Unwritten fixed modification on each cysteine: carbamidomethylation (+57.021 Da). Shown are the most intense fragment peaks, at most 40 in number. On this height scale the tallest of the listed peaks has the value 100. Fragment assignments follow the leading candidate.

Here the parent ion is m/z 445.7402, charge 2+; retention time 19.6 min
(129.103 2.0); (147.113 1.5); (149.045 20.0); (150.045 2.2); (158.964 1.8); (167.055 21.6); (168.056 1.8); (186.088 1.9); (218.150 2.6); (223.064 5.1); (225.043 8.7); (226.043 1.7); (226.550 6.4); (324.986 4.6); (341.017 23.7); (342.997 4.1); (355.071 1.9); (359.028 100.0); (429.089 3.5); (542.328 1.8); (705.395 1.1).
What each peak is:
147.113 y1
542.328 y5
705.395 y6
186.088 b2
129.103 y1-H2O
Interpretation: GQYPLGQK
Posterior probability: 0.90
Elemental formula: C40H63N11O12
Calculated monoisotopic mass: 889.4658 Da
Intensity explained: 4%
Backbone bonds with an ion: 3 of 7
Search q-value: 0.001
Observed mass: 889.466 Da

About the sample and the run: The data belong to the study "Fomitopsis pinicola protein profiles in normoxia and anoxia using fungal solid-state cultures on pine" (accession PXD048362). Source organism: Fomitopsis pinicola. The digesting enzyme was trypsin. Run on Orbitrap Exploris 480.